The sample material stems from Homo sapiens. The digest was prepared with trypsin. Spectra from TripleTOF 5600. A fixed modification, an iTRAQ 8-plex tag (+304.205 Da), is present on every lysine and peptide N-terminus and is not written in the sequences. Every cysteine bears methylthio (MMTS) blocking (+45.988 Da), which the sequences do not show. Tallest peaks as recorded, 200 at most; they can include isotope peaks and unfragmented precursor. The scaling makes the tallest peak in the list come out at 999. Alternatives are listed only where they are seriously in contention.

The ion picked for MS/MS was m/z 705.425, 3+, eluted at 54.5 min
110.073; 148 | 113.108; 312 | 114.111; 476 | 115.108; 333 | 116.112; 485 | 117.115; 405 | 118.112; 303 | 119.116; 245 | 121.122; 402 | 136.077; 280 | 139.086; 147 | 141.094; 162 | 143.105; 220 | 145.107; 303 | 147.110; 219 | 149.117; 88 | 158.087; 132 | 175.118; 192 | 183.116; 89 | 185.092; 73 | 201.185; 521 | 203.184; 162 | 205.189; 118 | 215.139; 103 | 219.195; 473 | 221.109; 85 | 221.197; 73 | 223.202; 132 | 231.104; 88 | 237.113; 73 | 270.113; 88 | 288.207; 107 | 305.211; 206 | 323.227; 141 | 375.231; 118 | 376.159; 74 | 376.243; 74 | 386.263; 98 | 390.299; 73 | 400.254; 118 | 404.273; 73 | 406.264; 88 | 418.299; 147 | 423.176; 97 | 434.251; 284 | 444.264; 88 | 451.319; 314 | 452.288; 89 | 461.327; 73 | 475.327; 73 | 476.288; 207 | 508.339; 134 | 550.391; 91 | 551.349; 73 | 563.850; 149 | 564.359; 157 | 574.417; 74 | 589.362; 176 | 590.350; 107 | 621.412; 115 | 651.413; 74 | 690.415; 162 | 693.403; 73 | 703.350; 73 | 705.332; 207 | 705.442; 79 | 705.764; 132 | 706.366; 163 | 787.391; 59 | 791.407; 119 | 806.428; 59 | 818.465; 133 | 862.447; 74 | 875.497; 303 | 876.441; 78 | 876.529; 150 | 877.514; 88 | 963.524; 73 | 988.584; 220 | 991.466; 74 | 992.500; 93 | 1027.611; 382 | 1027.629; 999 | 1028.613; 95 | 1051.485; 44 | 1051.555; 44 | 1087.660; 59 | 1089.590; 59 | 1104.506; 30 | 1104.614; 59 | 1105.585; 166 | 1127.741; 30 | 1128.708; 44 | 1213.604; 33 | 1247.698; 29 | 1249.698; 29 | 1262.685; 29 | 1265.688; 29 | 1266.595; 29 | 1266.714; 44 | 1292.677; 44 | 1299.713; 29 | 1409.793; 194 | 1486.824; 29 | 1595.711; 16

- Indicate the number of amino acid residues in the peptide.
  Length: 17 residues.

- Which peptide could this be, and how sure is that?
  1) RLPGAIDVIGQTITISR (prob. 99%)

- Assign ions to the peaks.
  1027.629,b7+
116.112,reporter ion
114.111,reporter ion
117.115,reporter ion
121.122,reporter ion
115.108,reporter ion
113.108,reporter ion
875.497,y8+
118.112,reporter ion
119.116,reporter ion
988.584,y9+
476.288,y4+
305.211,whole tag
175.118,y1+
589.362,y5+
690.415,y6+
563.850,b8++
818.465,y7+
375.231,y3+
400.254,b5++
1087.660,y10+

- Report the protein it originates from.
  Pre-mRNA 3'-end-processing factor FIP1 (FIP1L1, Q6UN15), residues 309 to 325.

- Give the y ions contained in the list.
  y1, y3, y4, y5, y6, y7, y8, y9 and y10.

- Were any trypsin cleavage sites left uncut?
  The count is 1, after R1.